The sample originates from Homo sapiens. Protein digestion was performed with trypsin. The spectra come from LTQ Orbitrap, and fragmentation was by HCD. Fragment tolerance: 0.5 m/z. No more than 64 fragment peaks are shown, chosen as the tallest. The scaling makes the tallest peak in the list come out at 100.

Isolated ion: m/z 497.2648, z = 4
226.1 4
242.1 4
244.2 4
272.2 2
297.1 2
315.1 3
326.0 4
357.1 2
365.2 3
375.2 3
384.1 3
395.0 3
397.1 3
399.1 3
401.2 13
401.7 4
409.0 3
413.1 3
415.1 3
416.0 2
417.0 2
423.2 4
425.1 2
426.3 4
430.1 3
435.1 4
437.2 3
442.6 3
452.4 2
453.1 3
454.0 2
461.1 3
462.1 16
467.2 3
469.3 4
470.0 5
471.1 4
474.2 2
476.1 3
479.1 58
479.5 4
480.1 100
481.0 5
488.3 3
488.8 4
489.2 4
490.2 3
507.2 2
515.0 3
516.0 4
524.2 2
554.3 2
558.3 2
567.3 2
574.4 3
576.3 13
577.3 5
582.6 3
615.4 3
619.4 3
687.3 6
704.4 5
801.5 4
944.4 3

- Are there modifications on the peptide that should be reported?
  No, there is none to report.

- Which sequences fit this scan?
  LQASNVTNKNDPKSINSR, 99%

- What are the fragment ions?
  479.1 b9++, 576.3 y5, 401.2 y7++, 577.3 y5 M+1, 704.4 y6, 242.1 b2, 801.5 y7, 244.2 y2-H2O, 489.2 y4, 558.3 y5-H2O